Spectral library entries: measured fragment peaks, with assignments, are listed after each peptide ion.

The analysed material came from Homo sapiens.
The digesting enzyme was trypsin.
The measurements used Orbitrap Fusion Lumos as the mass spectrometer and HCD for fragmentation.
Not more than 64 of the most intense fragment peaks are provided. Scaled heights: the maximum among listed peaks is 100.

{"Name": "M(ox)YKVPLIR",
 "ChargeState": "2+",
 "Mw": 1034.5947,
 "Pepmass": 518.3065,
 "productMz": [110.072, 120.081, 129.103, 130.087, 132.102, 136.076, 147.113, 149.045, 158.093, 166.087, 167.056, 173.129, 175.120, 183.150, 185.166, 197.129, 199.182, 201.124, 210.966, 213.160, 219.113, 221.085, 223.064, 225.044, 226.119, 226.156, 239.095, 240.136, 246.125, 247.110, 249.160, 260.198, 264.134, 274.120, 281.052, 283.112, 292.131, 299.063, 311.107, 315.206, 344.977, 355.070, 359.030, 373.190, 374.173, 391.198, 415.038, 474.274, 477.797, 486.313, 498.342, 501.243, 538.272, 597.411, 599.391, 644.337, 692.364, 693.367, 725.505, 809.385, 821.408, 822.410, 888.574, 935.494],
 "y": [12, 8, 36, 7, 4, 27, 12, 18, 3, 6, 26, 2, 15, 3, 10, 3, 3, 3, 3, 4, 6, 3, 5, 3, 2, 3, 8, 3, 2, 5, 2, 3, 6, 4, 16, 13, 7, 100, 3, 3, 21, 3, 15, 4, 3, 5, 21, 4, 5, 4, 27, 3, 4, 17, 6, 4, 4, 5, 14, 3, 6, 12, 3, 3],
 "label": ["", "", "", "", "", "imm. Y", "", "", "y1-NH3", "", "", "", "y1", "", "", "", "", "", "", "", "", "", "", "", "", "", "", "", "", "b2-CH4SO", "", "", "", "", "", "a2", "", "", "b2", "", "", "", "", "", "", "", "", "b4-CH4SO", "", "", "y4", "", "b4", "y5", "", "", "", "", "y6", "", "", "", "y7", ""]}
Conf.: 99%

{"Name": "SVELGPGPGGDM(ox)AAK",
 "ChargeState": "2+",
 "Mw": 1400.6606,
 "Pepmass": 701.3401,
 "productMz": [110.072, 116.071, 129.103, 130.087, 136.076, 147.114, 155.082, 159.113, 175.119, 187.108, 197.129, 211.442, 211.467, 212.103, 215.140, 218.151, 225.125, 226.119, 229.118, 232.141, 240.138, 243.134, 301.189, 302.879, 302.914, 316.151, 351.167, 356.221, 369.178, 373.173, 381.675, 396.207, 410.193, 426.722, 427.222, 436.223, 458.715, 468.246, 481.208, 486.249, 487.222, 543.774, 556.274, 608.277, 622.317, 683.336, 684.339, 692.845, 698.348, 749.356, 755.376, 762.349, 819.363, 834.415, 848.395, 852.426, 909.446, 916.421, 973.444, 1007.464, 1022.526, 1086.516, 1087.541, 1151.578],
 "y": [13, 7, 45, 16, 35, 28, 12, 81, 25, 94, 6, 21, 8, 7, 21, 7, 12, 14, 7, 17, 7, 11, 11, 8, 11, 99, 7, 6, 9, 10, 10, 6, 10, 7, 9, 20, 68, 12, 11, 8, 32, 7, 8, 10, 9, 6, 8, 10, 14, 6, 12, 52, 34, 7, 7, 59, 42, 100, 84, 7, 14, 21, 9, 9],
 "label": ["", "", "y1-H2O", "y1-NH3", "", "y1", "int(GP)", "a2", "", "b2", "", "", "", "int(GPG)", "int(EL-CO)", "y2", "int(EL-H2O)", "", "int(VE)", "", "", "int(EL)", "", "", "", "b3", "", "", "", "", "y8++", "", "y9++", "", "", "y4", "y10++", "b5-H2O", "int(PGPGGD)", "b5", "y11++", "y12++", "", "y6", "b7-H2O", "", "", "", "y8-CH4SO", "", "y9-CH4SO", "y8", "y9", "", "", "y10-CH4SO", "y11-CH4SO", "y10", "y11", "", "y12-CH4SO", "y12", "", "y13-CH4SO"]}
Conf.: 99%

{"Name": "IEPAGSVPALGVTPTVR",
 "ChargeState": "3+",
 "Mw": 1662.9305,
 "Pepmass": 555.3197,
 "productMz": [110.072, 120.081, 129.103, 130.066, 130.087, 136.076, 141.103, 143.118, 147.113, 156.077, 159.077, 159.092, 169.098, 171.113, 173.129, 175.120, 185.093, 185.165, 187.071, 197.129, 199.182, 201.124, 210.992, 213.160, 215.140, 219.151, 226.120, 233.166, 243.134, 260.197, 261.159, 326.172, 376.162, 394.209, 412.223, 472.291, 482.244, 482.737, 525.269, 530.777, 537.267, 549.305, 573.336, 580.310, 636.330, 648.392, 654.344, 672.406, 687.405, 688.294, 696.363, 729.427, 748.456, 750.410, 786.480, 797.408, 808.455, 842.507, 866.429, 867.420, 923.485, 947.521, 997.527, 1010.605],
 "y": [29, 100, 47, 8, 14, 34, 7, 8, 22, 11, 11, 8, 11, 7, 14, 16, 6, 10, 8, 7, 6, 13, 10, 6, 15, 9, 10, 17, 10, 7, 10, 8, 9, 7, 6, 17, 14, 14, 7, 11, 6, 7, 15, 6, 8, 13, 6, 6, 12, 6, 8, 27, 12, 6, 8, 16, 6, 6, 8, 8, 13, 6, 7, 11],
 "label": ["", "", "", "", "", "", "", "", "", "", "", "", "", "", "", "y1", "", "", "", "", "", "", "", "", "a2", "", "", "", "b2", "", "", "", "", "", "", "y4", "", "", "", "", "b6-H2O", "", "y5", "", "b7-H2O", "", "b7", "y6", "", "", "", "y7", "", "", "", "", "", "y8", "", "", "", "", "", "y10"]}
Conf.: 99%

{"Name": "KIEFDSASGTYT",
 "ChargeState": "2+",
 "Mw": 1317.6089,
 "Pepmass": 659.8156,
 "productMz": [110.072, 119.050, 120.066, 120.081, 129.103, 130.087, 136.076, 143.119, 147.113, 171.114, 173.056, 175.120, 185.165, 187.108, 190.083, 200.104, 200.140, 201.124, 204.135, 218.150, 228.099, 234.145, 237.124, 240.135, 242.188, 246.181, 249.160, 258.145, 260.198, 265.119, 283.131, 288.204, 302.115, 302.887, 317.217, 321.179, 344.146, 347.173, 366.168, 371.232, 401.183, 495.750, 496.249, 521.291, 577.276, 599.382, 633.323, 636.318, 641.367, 642.356, 643.347, 650.817, 662.367, 763.382, 791.400, 878.415, 935.448, 936.440, 970.558, 971.581, 992.473, 1008.486, 1018.484, 1036.500],
 "y": [6, 5, 12, 10, 48, 10, 100, 3, 16, 4, 3, 13, 4, 3, 4, 4, 9, 5, 4, 3, 5, 5, 5, 3, 3, 3, 11, 3, 5, 11, 11, 4, 8, 6, 3, 9, 5, 3, 3, 3, 6, 3, 3, 4, 3, 7, 3, 5, 3, 8, 4, 3, 3, 3, 8, 5, 6, 3, 4, 9, 3, 5, 17, 11],
 "label": ["", "", "y1", "imm. F", "", "", "imm. Y", "", "", "", "", "", "", "", "", "", "", "", "", "", "", "", "", "", "b2", "", "", "", "", "y2-H2O", "y2", "", "", "", "", "", "", "", "y3-H2O", "b3", "", "", "", "", "", "", "b5", "", "", "", "", "", "", "", "b7", "", "b9", "", "", "", "", "", "b10-H2O", "b10"]}
Conf.: 99%